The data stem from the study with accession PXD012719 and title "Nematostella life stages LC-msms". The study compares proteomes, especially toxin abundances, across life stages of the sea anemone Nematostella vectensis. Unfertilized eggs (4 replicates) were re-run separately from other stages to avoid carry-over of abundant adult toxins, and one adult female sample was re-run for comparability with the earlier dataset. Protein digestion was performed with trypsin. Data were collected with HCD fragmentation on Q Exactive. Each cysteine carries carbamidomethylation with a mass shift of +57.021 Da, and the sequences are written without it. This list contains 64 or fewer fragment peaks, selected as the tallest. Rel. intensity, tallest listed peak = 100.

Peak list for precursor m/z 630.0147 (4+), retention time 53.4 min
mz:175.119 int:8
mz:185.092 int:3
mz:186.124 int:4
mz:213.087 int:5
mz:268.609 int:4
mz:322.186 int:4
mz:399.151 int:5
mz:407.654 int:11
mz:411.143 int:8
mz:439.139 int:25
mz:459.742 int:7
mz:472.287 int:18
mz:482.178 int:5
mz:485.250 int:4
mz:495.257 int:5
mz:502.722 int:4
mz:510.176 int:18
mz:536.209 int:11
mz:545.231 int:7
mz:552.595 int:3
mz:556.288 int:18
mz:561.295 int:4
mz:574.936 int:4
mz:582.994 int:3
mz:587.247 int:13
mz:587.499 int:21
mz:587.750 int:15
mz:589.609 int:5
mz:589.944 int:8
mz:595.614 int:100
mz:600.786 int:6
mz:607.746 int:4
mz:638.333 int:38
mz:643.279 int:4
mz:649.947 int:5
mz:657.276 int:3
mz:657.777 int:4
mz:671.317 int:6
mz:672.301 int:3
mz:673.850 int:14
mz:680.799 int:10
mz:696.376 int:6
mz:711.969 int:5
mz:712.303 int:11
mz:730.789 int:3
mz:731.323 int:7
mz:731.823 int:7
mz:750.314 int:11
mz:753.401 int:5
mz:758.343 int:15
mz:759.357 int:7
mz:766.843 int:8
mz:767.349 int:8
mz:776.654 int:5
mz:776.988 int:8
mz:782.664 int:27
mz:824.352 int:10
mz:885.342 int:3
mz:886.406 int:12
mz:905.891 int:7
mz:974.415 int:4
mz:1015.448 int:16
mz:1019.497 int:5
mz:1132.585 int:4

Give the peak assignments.
y1 175.119
y2 322.186
y3 485.250
y4 556.288
y5 671.317
y6 758.343
y7 886.406
y8 1015.448
y10^2 600.786
y11^2 680.799
y12^2 731.323
y13^2 766.843
y14^2 824.352
y15^2 905.891
y16^2 974.415
y16^3 649.947
y18^3 711.969
y19^3 750.314
y20^3 782.664
y20^4 587.247
int(PDGE) 399.151
int(PDGEH) 536.209
y20^4 isotope 587.499
y20^4 2nd isotope 587.750
y18^3 isotope 712.303
y12^2 isotope 731.823
y13^2 isotope 767.349

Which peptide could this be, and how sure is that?
1. GNPDGEHYDATCGKEQSN[+0.9840]AYFR (almost certain)